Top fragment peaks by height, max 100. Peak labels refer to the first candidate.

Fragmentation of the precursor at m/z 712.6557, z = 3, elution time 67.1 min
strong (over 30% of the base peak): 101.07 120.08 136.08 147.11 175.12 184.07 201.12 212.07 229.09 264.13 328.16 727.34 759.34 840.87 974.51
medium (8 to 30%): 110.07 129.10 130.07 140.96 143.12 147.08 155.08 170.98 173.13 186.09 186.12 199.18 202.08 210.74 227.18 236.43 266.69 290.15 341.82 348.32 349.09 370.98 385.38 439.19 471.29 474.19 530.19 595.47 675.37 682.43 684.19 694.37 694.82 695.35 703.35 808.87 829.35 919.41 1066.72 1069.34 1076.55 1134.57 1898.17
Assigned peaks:
- 175.12: y1
- 290.15: y2
- 829.35: y7
- 759.34: y13++
- 840.87: y14++
- 229.09: b2
- 328.16: b3
- 727.34: y13-CH4SO++
- 808.87: y14-CH4SO++
- 212.07: b2-NH3
- 439.19: b4-NH3
- 101.07: imm(Q)
- 110.07: imm(H)
- 136.08: imm(Y)
Potential peptides:
* NNVQYPAM[Oxidation]M[Oxidation]LLTADHDDR | 0.90
Formula: C88H138N26O32S2
Precursor mass error: +1.9 ppm
Neutral mass: 2134.945 Da
Stretches of unproven order: P6-L11, T12-D16

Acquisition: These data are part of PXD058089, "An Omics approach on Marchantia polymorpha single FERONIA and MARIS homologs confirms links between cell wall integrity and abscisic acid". The sample was taken from Marchantia polymorpha. Conditions of this sample: run type: fraction series; material: thallus with rhizoids; pooled conditions: Tak-1, Tak-2, Mpfer-1, Mpmri-1; extract: strong cation exchange fractionation; fraction: SCX fraction 6. Peptides were generated by digestion with trypsin. Spectra were recorded on Q Exactive Plus using HCD fragmentation.